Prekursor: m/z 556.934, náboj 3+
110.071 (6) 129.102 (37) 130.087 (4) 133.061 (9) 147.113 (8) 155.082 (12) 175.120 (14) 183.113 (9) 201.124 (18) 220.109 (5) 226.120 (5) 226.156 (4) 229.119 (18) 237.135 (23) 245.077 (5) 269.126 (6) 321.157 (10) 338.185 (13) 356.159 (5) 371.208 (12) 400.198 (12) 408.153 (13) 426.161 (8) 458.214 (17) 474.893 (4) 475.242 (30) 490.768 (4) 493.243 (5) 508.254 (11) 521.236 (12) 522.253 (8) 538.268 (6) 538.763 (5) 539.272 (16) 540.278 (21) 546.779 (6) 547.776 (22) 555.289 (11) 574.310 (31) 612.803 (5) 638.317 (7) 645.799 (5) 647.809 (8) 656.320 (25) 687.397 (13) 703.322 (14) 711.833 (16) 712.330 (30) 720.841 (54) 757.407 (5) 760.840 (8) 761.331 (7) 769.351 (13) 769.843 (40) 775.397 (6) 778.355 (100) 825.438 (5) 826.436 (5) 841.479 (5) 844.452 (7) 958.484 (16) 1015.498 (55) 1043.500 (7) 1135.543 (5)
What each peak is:
m/z 133.06: y1+
m/z 490.77: y8++
m/z 555.29: y9++
m/z 612.80: y10++
m/z 656.32: y11++
m/z 720.84: y12++
m/z 778.36: y13++
m/z 229.12: b2+
m/z 546.78: y9-NH3++
m/z 647.81: y11-NH3++
m/z 711.83: y12-H2O++
m/z 712.33: y12-NH3++
m/z 769.35: y13-H2O++
m/z 769.84: y13-NH3++
m/z 201.12: a2+
Sequence: LDESDEKRFKNSSN [99%]
PTMs: none
Elemental formula: C68H109N21O28
Theoretical neutral mass: 1667.7751 Da
Share of listed intensity explained: 39%
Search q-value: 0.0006
Source protein: Large ribosomal subunit protein uL24 (rpl24, Q6LXE2)
Species: Methanococcus maripaludis

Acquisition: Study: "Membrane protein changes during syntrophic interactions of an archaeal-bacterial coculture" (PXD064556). The study's record names Nitratidesulfovibrio vulgaris str. Hildenborough and Methanococcus maripaludis S2. Digestion was done with trypsin. For these measurements the instrument was Orbitrap Exploris 480 and fragmentation was done by HCD.